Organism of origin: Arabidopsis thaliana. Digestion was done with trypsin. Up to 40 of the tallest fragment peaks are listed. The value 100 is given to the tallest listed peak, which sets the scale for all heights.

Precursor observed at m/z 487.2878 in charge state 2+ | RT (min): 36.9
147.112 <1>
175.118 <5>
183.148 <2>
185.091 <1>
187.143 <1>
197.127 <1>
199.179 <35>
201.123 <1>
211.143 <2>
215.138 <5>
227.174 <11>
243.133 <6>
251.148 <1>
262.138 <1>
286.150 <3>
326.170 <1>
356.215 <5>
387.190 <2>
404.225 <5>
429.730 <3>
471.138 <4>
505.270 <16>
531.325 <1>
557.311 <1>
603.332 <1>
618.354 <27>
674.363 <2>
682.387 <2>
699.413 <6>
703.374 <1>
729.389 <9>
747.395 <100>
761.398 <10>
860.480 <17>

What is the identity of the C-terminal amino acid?
R, that is, arginine.

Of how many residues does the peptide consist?
Residue count: 8.

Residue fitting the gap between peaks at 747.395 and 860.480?
The gap equals 113.085 and corresponds to leucine or isoleucine (L/I), which has a residue mass of 113.084.

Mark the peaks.
y6 747.395, a2 199.179, y5 618.354, y7 860.480, y4 505.270, b2 227.174, y6-H2O 729.389, int. IE 243.133, y1 175.118, y3 404.225, int. LT 215.138, b3 356.215, y2-NH3 286.150, int. LT-CO 187.143, int. LT-H2O 197.127

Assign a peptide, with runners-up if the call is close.
IIELTTQR
Confidence in the match: 99%

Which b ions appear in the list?
b2 and b3.

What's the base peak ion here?
The m/z 747.395 peak is y6, meaning the last 6 residues (ELTTQR), charge 1+.

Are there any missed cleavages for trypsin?
Missed cleavages: none.